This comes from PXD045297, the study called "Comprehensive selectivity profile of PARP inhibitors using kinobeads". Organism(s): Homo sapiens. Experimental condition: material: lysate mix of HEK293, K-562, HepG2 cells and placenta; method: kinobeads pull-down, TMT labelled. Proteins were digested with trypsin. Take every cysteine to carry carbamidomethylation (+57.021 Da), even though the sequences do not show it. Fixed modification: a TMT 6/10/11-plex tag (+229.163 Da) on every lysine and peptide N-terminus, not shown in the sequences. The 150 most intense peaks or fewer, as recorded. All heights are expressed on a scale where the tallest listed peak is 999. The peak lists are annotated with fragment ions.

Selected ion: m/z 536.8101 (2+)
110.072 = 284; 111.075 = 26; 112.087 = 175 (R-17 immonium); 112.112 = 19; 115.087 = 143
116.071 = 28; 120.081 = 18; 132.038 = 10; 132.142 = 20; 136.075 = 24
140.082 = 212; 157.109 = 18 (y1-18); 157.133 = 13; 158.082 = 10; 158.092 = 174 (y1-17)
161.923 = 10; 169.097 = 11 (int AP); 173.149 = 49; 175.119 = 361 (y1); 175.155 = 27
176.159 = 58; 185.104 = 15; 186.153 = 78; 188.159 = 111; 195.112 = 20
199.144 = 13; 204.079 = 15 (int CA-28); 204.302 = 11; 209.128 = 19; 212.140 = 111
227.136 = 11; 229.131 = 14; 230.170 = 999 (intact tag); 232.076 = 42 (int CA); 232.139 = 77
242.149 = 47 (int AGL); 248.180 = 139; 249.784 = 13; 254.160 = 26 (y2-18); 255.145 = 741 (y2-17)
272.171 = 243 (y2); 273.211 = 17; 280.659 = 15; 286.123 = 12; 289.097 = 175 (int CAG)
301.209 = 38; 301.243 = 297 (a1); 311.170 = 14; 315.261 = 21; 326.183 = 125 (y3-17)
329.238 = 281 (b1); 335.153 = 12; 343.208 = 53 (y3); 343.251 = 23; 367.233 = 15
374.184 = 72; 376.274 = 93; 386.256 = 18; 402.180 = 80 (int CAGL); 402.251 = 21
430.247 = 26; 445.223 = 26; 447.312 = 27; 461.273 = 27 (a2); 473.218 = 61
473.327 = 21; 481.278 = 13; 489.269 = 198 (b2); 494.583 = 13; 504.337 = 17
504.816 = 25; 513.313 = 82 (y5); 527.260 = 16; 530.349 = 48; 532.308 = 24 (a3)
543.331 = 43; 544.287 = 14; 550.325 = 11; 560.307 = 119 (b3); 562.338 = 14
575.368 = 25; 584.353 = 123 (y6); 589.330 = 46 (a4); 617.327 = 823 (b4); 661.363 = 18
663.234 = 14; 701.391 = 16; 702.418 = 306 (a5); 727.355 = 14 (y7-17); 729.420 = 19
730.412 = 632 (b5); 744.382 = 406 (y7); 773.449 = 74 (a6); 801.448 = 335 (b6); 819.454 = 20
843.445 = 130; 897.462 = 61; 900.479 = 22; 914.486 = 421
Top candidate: VCAGLAPR
ID confidence: 0.99
Molecular formula: C43[13C]4H82N13[15N]O12S; Calculated monoisotopic mass: 1071.6062 Da; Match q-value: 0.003; From protein: Serine/threonine-protein kinase 35 (STK35, Q8TDR2); Residues: 387-394; Organism: Homo sapiens; Measured neutral mass: 1071.606 Da